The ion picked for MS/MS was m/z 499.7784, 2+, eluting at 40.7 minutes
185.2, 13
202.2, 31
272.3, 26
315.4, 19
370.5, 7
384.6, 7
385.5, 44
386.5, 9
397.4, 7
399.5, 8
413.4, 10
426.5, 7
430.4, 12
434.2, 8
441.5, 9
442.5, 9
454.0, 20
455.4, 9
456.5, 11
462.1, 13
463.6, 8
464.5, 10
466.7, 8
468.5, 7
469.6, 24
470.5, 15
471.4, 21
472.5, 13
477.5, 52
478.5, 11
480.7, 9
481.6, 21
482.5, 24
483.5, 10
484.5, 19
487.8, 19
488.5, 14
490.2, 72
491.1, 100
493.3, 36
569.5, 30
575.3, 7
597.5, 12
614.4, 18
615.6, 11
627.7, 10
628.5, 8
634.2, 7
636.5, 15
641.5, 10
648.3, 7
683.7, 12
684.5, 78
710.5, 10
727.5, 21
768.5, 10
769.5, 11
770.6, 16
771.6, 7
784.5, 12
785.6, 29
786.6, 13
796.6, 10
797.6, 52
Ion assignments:
y2 +SR[Label:13C(6)15N(4)]: 272.3
y3 +L: 385.5
y5 +AL: 569.5
y6 +D: 684.5
y7 +I: 797.6
y7^2: 399.5
y8^2 +N: 456.5
b2 +SN: 202.2
b3 +I: 315.4
b4 +D: 430.4
b6 +AL: 614.4
b7 +L: 727.5
b7-NH3: 710.5
b8-H2O: 796.6
y1 or b2-NH3: 185.2
prec-H2O^2: 491.1
y3 isotope: 386.5
Match: SNIDALLSR[Label:13C(6)15N(4)]
Confidence: 99%
PTMs: a heavy SILAC label on R9; Calculated mass: 997.5432 Da; Intensity explained: 41%; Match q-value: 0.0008; From protein: RNA-binding protein Raly (RALY, Q9UKM9); Species: Homo sapiens; Measured neutral mass: 997.542 Da

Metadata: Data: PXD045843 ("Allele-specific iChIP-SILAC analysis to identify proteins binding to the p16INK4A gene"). Sample origin: Homo sapiens. Conditions of this sample: strain: HCT116; material: cells; treatment: anti-FLAG immunoprecipitation (iChIP of p16INK4A locus). The protein sample was treated with trypsin for digestion. Instrument: LTQ Orbitrap Velos (fragmentation by CID). MS2 resolution: low (0.5 m/z tolerance).